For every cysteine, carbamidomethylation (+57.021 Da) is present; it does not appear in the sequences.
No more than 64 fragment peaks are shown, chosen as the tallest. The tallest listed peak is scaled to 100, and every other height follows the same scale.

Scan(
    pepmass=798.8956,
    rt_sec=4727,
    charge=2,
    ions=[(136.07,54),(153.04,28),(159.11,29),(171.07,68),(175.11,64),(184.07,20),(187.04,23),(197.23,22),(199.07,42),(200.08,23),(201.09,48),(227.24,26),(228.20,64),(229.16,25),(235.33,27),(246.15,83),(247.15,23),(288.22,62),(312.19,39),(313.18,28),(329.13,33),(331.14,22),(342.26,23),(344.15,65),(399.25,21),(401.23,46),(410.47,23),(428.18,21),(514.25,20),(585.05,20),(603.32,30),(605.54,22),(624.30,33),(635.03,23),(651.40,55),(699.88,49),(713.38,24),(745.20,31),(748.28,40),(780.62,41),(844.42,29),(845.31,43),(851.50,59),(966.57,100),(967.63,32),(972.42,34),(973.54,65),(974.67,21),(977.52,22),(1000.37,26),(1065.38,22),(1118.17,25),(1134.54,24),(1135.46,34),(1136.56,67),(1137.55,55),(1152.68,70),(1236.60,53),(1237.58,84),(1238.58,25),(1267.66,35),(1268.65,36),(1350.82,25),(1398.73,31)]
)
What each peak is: 175.11 y1 +R, 288.22 y2 +L, 401.23 y3 +L, 514.25 y4 +I, 651.40 y5 +H, 780.62 y6 +E, 851.50 y7 +A, 966.57 y8 +D, 1152.68 y9 +W, 1267.66 y10 +D, 1398.73 y11 +M, 699.88 y11²⁺, 748.28 y12²⁺ +P, 199.07 b2 +TP, 1134.54 y9-H2O, 312.19 b3-H2O, 428.18 b4-NH3, 1065.38 b9-H2O, 171.07 a2, 603.32 a5, 159.11 immonium W, 967.63 y8+i
Proposed sequence: TPMDWDAEHILLR
How sure: high, 99%
Chemical formula: C71H109N19O21S
Theoretical neutral mass: 1595.7766 Da
Mass error: +0.0 ppm
Protein: Trehalase (MSMEG_4535, A0R0W9)
Position in protein: 145-157
Taxon: Mycolicibacterium smegmatis
Residues the ladder does not order: none

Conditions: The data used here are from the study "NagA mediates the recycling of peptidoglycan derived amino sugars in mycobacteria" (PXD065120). Derived from Mycolicibacterium smegmatis. Experimental condition: material: whole cells; medium: Middlebrook 7H9; time: mid-exponential phase (OD600 0.8); genotype: wild type. Proteins were subjected to digestion with trypsin. Note that the instrument was Orbitrap Fusion. Fragment tolerance: 0.5 m/z.